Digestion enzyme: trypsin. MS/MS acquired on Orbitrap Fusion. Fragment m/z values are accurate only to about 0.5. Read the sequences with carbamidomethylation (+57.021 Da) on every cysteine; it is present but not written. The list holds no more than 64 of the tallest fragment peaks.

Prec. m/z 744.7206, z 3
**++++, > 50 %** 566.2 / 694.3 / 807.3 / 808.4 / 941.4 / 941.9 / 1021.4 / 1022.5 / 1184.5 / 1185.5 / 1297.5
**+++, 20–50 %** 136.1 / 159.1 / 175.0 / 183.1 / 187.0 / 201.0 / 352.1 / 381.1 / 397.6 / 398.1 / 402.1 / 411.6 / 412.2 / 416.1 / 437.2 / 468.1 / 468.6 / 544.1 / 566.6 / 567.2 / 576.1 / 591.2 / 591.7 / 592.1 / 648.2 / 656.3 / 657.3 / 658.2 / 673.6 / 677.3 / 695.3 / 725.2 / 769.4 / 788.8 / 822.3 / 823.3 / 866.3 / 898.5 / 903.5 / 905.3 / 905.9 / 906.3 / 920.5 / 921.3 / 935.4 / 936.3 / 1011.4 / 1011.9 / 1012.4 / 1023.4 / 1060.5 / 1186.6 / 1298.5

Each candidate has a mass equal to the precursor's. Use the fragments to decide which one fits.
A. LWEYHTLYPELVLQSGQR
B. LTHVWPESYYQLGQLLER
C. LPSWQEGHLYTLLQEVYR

Option C: LPSWQEGHLYTLLQEVYR. Matching the b and y ions to the spectrum gives 4 for A, 5 for B and 15 for C.

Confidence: high, 99%
Labelled peaks: immonium Y 136.1, immonium W 159.1, y1 175.0, a2 183.1, y3 437.2, b8^2 468.1, y4 566.2, b11-NH3^2 or b11-H2O^2 648.2, y5-NH3 677.3, y5 694.3, y6 807.3, y6 isotope 808.4, y14-NH3^2 or y14-H2O^2 866.3, b15^2 898.5, y7-NH3 903.5, y7 920.5, b8 935.4, y16^2 1011.4, y8 1021.4, y8 isotope 1022.5, y17^2 1060.5, y9 1184.5, y10 1297.5, y10 isotope 1298.5